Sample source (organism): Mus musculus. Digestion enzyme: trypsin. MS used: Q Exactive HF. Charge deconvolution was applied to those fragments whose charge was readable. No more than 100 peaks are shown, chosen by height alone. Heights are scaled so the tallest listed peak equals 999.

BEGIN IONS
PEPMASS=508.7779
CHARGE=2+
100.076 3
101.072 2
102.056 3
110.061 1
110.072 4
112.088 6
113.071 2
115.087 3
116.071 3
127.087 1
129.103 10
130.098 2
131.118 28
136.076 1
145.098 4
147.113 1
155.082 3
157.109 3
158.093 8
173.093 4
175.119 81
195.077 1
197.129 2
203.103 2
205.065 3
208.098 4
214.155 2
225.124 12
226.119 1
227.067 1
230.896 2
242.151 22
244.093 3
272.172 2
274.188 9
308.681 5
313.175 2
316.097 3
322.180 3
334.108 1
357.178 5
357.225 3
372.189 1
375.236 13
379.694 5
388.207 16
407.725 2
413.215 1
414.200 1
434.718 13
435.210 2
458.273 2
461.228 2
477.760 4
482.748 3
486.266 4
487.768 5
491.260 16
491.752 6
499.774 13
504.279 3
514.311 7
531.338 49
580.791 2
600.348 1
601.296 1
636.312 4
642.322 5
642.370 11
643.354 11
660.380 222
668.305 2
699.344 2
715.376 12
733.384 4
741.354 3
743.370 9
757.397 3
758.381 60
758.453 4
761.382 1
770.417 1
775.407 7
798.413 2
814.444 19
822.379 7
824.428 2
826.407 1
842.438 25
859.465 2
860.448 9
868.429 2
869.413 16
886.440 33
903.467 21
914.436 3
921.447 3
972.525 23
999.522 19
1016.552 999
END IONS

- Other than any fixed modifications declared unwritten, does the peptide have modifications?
  Nope.

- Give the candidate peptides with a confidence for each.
  LQDERTVR
Confidence: 0.99

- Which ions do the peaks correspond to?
  101.072 immonium Q, 102.056 immonium E, 112.088 immonium R-NH3, 157.109 y1-H2O, 158.093 y1-NH3, 175.119 y1, 214.155 a2, 225.124 b2-NH3, 242.151 b2, 274.188 y2, 322.180 y5-NH3++, 357.178 b3, 357.225 y3-H2O, 372.189 b6++, 375.236 y3, 379.694 y6-NH3++, 388.207 y6++, 486.266 internal ERTV, 499.774 p-H2O++, 514.311 y4-NH3, 531.338 y4, 642.322 b5, 642.370 y5-H2O, 643.354 y5-NH3, 660.380 y5, 715.376 a6, 743.370 b6, 757.397 y6-H2O, 758.381 y6-NH3, 775.407 y6, 814.444 a7, 824.428 b7-H2O, 842.438 b7, 886.440 y7-NH3, 903.467 y7, 1016.552 p